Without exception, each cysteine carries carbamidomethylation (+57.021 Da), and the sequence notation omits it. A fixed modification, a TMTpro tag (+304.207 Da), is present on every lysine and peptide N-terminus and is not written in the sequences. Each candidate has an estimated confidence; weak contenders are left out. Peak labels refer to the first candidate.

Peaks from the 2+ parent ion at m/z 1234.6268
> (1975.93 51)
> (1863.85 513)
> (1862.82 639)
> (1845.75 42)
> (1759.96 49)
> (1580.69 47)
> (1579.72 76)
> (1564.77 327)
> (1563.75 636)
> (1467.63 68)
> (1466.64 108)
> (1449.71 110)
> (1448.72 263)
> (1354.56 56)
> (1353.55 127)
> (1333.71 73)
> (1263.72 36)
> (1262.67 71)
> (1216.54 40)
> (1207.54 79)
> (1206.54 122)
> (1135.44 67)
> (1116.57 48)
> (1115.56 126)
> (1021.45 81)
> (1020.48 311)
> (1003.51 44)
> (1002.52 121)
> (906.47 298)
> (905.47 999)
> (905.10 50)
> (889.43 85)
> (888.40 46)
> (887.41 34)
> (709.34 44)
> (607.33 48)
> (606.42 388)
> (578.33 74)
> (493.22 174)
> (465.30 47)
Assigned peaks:
mz,ion
709.34,y6
905.47,y8
1020.48,y9
1135.44,y10
1206.54,y11
1353.55,y12
1466.64,y13
1579.72,y14
1862.82,y17
493.22,b2
606.42,b3
889.43,b6
1002.52,b7
1115.56,b8
1262.67,b9
1333.71,b10
1448.72,b11
1563.75,b12
1759.96,b14
887.41,y8-H2O
888.40,y8-NH3
1845.75,y17-NH3
465.30,a2
578.33,a3
607.33,b3 M+1
906.47,y8 M+1
1003.51,b7 M+1
1021.45,y9 M+1
1116.57,b8 M+1
1207.54,y11 M+1
1263.72,b9 M+1
1354.56,y12 M+1
1449.71,b11 M+1
1467.63,y13 M+1
1564.77,b12 M+1
1580.69,y14 M+1
1863.85,y17 M+1
Proposed peptides:
  GMIPGEILFADDPVSFNEGR | 99%
Modifications: only the fixed ones
Calculated monoisotopic mass: 2467.2378 Da
Protein match: Urease subunit beta (ureB, A0A291Q1B3)
Location: 12-31

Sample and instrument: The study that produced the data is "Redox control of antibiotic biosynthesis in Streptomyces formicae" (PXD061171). Sample source (organism): Streptomyces formicae. Recorded for this sample: material: whole-cell biomass; medium: SFM agar; time: 5 days growth. Proteins were proteolysed with trypsin. Which instrument and fragmentation? Orbitrap Eclipse and CID. MS2 resolution: low (0.5 m/z tolerance).